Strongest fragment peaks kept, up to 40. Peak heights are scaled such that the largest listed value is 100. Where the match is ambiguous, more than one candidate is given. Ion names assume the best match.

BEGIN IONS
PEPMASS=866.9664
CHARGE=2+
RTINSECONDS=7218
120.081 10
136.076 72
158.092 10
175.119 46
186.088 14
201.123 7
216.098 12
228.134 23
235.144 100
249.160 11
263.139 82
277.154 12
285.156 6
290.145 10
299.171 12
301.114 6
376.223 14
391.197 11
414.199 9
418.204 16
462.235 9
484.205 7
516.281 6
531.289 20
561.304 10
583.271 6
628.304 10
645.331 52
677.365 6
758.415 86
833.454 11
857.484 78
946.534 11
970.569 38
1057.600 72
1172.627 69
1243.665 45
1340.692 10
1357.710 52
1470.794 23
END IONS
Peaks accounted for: 175.119 = y1 +R, 290.145 = y2 +D, 418.204 = y3 +Q, 531.289 = y4 +L, 645.331 = y5 +N, 758.415 = y6 +L, 857.484 = y7 +V, 970.569 = y8 +L, 1057.600 = y9 +S, 1172.627 = y10 +D, 1243.665 = y11 +A, 1357.710 = y12 +N, 1470.794 = y13 +L, 263.139 = b2 +VY, 376.223 = b3 +L, 561.304 = b5 +NA, 158.092 = y1-17, 628.304 = y5-17, 1340.692 = y12-17, 235.144 = a2, 186.088 = int. NA, 201.123 = int. SL, 228.134 = int. LN, 249.160 = int. YL-28, 277.154 = int. YL, 299.171 = int. LNA, 301.114 = int. NAD, 391.197 = int. YLN, 414.199 = int. LNAD, 462.235 = int. YLNA, 136.076 = immonium Y
Suggested sequence: VYLNADSLVLNLQDR
Match confidence: 0.99
Could also be: nothing close
Chemical formula: C76H125N21O25
Theoretical neutral mass: 1731.9155 Da
Intensity explained: 93%
Bond coverage: 13 of 14

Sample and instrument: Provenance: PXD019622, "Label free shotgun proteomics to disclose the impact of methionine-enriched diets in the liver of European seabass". The biological source of the sample is Dicentrarchus labrax. The sample: material: liver; time: 85 days of feeding. Protease used: trypsin. Measurements were performed with Q Exactive as the instrument.